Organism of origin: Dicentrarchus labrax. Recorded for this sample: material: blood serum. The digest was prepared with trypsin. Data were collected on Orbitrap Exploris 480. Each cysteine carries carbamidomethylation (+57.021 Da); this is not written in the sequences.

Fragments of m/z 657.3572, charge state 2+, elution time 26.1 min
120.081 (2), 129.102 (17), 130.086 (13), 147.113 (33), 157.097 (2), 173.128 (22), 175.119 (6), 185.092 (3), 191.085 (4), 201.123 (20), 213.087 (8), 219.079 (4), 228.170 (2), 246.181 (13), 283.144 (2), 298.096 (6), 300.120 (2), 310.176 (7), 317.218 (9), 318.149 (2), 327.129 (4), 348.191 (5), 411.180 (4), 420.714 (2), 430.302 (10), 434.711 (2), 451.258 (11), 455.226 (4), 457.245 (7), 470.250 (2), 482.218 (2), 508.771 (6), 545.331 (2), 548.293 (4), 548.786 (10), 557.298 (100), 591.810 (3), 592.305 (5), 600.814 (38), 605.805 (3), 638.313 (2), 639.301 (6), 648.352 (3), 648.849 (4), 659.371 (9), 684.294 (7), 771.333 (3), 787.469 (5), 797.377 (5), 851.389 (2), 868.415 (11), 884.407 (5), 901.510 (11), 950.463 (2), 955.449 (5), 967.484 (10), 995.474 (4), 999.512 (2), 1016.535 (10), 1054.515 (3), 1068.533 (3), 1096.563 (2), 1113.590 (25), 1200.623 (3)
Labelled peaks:
147.113 y1 +K
246.181 y2 +V
317.218 y3 +A
430.302 y4 +I
545.331 y5 +D
659.371 y6 +N
787.469 y7 +K
901.510 y8 +N
451.258 y8^2
1016.535 y9 +D
508.771 y9^2
1113.590 y10 +P
557.298 y10^2
1200.623 y11 +S
600.814 y11^2
201.123 b2 +IS
884.407 b8
1068.533 b10 +IA
129.102 y1-H2O
130.086 y1-NH3
228.170 y2-H2O
999.512 y9-NH3
1096.563 y10-NH3
548.293 y10-H2O^2
548.786 y10-NH3^2
591.810 y11-H2O^2
592.305 y11-NH3^2
638.313 b6-NH3
173.128 a2
648.352 prec-H2O^2
648.849 prec-NH3^2
157.097 int SP-CO
185.092 int SP
213.087 int PD
300.120 int SPD
327.129 int PDN
455.226 int PDNK
684.294 int PDNKND
Match: ISPDNKNDIAVK (0.99)
Modified residues: none
Calculated mass: 1312.6987 Da
Mass error: +0.9 ppm
Precursor neutral mass: 1312.700 Da
Peptide ends: one end was not made by the enzyme